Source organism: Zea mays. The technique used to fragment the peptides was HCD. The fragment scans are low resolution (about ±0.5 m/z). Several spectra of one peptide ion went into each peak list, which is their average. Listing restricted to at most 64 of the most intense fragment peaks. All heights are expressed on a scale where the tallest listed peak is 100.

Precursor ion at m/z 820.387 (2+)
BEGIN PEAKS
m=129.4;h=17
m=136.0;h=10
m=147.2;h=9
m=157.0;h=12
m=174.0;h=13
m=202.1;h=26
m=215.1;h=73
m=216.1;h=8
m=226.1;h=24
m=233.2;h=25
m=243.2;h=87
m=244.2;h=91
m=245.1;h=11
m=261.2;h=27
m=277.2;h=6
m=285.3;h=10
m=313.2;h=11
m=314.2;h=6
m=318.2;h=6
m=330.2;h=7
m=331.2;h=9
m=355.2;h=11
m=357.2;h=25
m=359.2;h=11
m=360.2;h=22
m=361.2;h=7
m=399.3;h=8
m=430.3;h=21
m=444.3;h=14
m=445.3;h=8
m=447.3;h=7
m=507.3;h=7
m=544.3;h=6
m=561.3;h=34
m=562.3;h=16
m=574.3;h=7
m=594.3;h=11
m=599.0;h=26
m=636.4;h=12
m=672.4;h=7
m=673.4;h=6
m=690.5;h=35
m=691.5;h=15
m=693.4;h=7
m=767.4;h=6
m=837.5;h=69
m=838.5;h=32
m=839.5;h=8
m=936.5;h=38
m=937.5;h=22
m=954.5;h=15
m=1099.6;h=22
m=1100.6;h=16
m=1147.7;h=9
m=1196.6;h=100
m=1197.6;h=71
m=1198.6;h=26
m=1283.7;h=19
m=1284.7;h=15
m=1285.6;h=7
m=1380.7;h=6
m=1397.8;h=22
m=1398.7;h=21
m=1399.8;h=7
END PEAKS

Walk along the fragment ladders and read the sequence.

For precursor m/z 820.387 and charge 2+: neutral mass 1638.759 Da.

y series read C-terminus first; origin at water plus a proton (19.018):
y1 147.2: +128.2 = K/Q
y2 244.2: +97.0 = P
y 430.3: +186.1 = a gap that may be W, or A + D, or E + G, or S + V (this step gives no order)
y 561.3: +131.0 = M
y 690.5: +129.2 = E
y 837.5: +147.0 = F
y 936.5: +99.0 = V
y 1099.6: +163.1 = Y
y 1196.6: +97.0 = P
y 1283.7: +87.1 = S
y 1397.8: +114.1 = N
Between the last y ion and the whole peptide (MH+): 242.0 = a gap that may be E + L/I, or K/Q + N (this step gives no order)

b ions, from the N-terminus, starting at a proton (1.007):
b2 243.2: +242.2 = a gap that may be E + L/I, or K/Q + N (this step gives no order)
b3 357.2: +114.0 = N
b4 444.3: +87.1 = S

Combined: [242.2]NSPYVFEM[186.1]P(K/Q). These steps give only the mass of each gap.

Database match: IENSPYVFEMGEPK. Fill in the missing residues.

242.2 = IE (calculated 242.127)
186.1 = GE (calculated 186.064)
Total: 1638.760 Da calculated, 1638.759 Da from the precursor.

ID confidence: secure, 99%
Peaks accounted for:
mz,ion
147.2,y1
244.2,y2
430.3,y4
561.3,y5
690.5,y6
837.5,y7
936.5,y8
1099.6,y9
1196.6,y10
599.0,y10^2
1283.7,y11
1397.8,y12
243.2,b2
357.2,b3
444.3,b4
355.2,y3-H2O
544.3,y5-NH3
672.4,y6-H2O
1380.7,y12-NH3
215.1,a2
226.1,y2-H2O or b2-NH3
136.0,immonium Y
562.3,y5 M+1
691.5,y6 M+1
838.5,y7 M+1
937.5,y8 M+1
1100.6,y9 M+1
1197.6,y10 M+1
1284.7,y11 M+1
1398.7,y12 M+1